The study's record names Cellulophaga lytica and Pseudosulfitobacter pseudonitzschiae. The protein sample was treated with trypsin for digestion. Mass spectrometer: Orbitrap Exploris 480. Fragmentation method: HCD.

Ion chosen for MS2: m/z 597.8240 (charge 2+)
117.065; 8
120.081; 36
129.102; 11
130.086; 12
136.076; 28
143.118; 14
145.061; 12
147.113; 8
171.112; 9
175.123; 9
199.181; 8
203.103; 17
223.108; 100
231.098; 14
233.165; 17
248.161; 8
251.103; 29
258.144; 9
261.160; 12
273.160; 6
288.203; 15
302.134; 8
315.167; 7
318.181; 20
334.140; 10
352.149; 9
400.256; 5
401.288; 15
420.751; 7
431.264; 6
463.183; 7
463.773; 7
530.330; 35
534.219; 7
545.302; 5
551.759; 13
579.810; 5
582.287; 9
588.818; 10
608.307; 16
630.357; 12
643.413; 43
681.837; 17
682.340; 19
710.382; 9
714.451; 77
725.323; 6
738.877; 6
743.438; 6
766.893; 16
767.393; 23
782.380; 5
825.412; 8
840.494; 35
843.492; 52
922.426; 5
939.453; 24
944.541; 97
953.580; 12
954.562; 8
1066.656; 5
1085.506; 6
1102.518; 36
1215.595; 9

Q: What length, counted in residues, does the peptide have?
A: Residues: 10.

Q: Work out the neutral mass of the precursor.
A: Result 1193.633 Da; calc: (m/z − 1.00728) × 2.

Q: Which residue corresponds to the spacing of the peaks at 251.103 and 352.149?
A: Gap of 101.046 observed, consistent with residue mass 101.048 for threonine (T).

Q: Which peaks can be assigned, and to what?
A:
* 136.076 = imm Y
* 203.103 = internal TE-28
* 223.108 = a2
* 231.098 = internal TE
* 251.103 = b2
* 288.203 = y2
* 302.134 = internal TEA
* 334.140 = b3-18
* 352.149 = b3
* 401.288 = y3
* 463.183 = b4-18
* 463.773 = y8-18(2+)
* 530.330 = y4
* 534.219 = b5-18
* 545.302 = y9-18(2+)
* 588.818 = parent-18(2+)
* 643.413 = y5
* 714.451 = y6
* 843.492 = y7
* 944.541 = y8

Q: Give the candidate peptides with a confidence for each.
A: {"SYTEAIEILR": "confident"}

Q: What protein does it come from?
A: Asparagine--tRNA ligase (asnS, F0RC22, Cellulophaga lytica), residues 318 to 327.

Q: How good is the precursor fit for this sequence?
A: Against the calculated m/z of 597.8219, the error is +3.5 ppm.

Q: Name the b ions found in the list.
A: b2 and b3.

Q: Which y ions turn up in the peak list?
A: y2, y3, y4, y5, y6, y7 and y8.